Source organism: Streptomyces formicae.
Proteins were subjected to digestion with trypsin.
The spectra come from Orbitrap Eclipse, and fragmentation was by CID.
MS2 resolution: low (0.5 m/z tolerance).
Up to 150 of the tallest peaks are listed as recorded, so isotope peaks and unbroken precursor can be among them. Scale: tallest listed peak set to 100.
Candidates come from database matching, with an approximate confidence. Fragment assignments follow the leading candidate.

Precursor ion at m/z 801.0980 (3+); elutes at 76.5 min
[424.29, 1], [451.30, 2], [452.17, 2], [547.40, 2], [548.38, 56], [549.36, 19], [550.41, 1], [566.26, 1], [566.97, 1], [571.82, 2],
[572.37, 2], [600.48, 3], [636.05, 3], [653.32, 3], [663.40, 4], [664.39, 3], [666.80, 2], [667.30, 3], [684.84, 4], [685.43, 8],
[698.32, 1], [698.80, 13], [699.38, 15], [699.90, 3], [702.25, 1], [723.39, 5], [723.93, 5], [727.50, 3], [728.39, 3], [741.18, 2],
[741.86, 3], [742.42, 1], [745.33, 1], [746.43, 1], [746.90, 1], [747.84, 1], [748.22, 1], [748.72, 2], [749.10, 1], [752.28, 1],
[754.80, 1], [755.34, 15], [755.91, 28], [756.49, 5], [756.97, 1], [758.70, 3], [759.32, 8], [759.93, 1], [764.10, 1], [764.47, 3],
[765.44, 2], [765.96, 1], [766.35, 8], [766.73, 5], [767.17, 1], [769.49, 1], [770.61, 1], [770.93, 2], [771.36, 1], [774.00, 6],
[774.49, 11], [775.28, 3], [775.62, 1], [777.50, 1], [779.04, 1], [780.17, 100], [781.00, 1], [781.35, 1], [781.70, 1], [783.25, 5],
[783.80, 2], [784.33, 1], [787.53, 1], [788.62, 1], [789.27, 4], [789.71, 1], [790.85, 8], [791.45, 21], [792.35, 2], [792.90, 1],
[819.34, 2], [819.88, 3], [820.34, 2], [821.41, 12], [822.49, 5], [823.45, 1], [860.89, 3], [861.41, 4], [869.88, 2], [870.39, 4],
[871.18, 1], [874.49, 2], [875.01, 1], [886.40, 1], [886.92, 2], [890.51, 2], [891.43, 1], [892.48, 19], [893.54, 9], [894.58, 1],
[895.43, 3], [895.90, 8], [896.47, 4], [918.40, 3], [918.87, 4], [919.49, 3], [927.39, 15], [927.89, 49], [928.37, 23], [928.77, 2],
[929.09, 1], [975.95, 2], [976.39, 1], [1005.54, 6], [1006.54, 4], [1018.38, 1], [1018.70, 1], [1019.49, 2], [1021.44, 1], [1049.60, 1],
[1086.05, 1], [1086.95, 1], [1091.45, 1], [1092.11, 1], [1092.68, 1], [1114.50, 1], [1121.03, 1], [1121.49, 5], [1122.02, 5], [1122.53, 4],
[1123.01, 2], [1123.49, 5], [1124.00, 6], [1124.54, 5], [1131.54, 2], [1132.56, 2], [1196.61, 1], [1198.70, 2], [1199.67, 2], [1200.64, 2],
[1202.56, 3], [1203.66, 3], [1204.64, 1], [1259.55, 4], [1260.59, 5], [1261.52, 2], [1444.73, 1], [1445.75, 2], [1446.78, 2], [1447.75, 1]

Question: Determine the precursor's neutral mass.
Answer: Using (m/z − 1.00728) × 3, the mass is 2400.272 Da.

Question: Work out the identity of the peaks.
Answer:
451.30: y1+
548.38: y2+
549.36: y2+ isotope
600.48: y9++
636.05: y10++
663.40: y3+
698.80: b10++
727.50: b4+
755.34: b11++
764.47: y4+
790.85: b12++
821.41: y5+
822.49: y5+ isotope
892.48: y6+
893.54: y6+ isotope
927.89: b15++
1005.54: y7+
1006.54: y7+ isotope
1202.56: b8+
1259.55: b9+

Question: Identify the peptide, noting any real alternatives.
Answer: (tmtpro)-FM(ox)GAYQLAGHLAGTDPK(tmtpro)
Estimated confidence: 0.99

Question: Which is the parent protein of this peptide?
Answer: Uncharacterized protein (KY5_6407c, A0A291QJ05), residues 177 to 193.